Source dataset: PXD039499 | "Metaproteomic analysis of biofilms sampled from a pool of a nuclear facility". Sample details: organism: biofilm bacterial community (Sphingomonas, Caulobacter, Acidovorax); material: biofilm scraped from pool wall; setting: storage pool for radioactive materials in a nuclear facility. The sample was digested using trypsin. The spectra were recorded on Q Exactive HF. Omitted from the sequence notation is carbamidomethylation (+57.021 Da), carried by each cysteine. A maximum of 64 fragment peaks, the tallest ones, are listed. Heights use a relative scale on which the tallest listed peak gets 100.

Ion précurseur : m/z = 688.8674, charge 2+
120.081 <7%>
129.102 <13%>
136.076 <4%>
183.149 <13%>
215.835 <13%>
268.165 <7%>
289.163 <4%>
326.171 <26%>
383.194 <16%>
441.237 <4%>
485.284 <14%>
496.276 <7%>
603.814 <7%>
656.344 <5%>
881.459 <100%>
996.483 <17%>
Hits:
* LGPLDPQGNPVGGR	0.99
Modified residues: none | Calculated mass: 1375.7208 Da | Mass error: -0.4 ppm | Matched intensity: 81% | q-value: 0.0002 | Precursor neutral mass: 1375.720 Da | Stretches of unproven order: L1-G2, P6-Q7, G8-N9, P10-V11, G12-R14
Fragment ions: 268.165 (b3), 289.163 (y3), 326.171 (int PLD), 383.194 (int GPLD), 441.237 (y9^2), 485.284 (y5), 496.276 (b5), 603.814 (y12^2), 656.344 (y7), 881.459 (y9), 996.483 (y10)